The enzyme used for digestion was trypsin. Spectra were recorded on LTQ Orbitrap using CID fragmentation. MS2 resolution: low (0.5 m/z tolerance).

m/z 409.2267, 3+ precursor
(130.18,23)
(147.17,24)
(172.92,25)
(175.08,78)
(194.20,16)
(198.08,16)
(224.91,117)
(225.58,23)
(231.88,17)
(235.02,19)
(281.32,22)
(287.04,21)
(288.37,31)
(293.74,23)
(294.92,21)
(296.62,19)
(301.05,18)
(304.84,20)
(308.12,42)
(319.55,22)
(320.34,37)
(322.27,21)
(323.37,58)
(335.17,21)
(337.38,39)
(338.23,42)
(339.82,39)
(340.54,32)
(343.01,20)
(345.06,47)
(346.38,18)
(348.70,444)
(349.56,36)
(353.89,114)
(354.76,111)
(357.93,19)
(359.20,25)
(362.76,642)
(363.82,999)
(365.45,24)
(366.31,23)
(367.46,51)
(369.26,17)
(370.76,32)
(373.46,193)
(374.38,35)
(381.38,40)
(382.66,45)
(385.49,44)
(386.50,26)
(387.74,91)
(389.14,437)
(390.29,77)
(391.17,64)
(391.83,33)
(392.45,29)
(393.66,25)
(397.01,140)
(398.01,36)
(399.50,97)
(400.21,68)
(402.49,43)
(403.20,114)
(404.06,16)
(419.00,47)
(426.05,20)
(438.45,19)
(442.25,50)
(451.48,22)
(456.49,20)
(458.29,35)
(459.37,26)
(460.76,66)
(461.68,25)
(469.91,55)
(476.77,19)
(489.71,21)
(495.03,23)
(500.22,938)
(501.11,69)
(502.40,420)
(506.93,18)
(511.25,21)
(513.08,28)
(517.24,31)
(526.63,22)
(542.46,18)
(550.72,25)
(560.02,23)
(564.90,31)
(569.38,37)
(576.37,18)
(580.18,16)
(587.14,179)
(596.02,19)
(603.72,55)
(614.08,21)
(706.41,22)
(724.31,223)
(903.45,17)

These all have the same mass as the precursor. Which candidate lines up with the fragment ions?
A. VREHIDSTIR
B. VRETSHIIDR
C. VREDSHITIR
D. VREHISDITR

Answer: C (VREDSHITIR). A count of matched b and y ions gives 9 for A, 6 for B, 15 for C and 6 for D.

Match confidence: 99%
Peak labels: 175.08 [y1], 353.89 [b6-H2O 2+], 362.76 [b6 2+], 363.82 [y6 2+], 389.14 [y3], 390.29 [y3 M+1], 403.20 [precursor-H2O 3+], 500.22 [b4], 501.11 [b4 M+1], 502.40 [y4], 587.14 [b5], 724.31 [b6]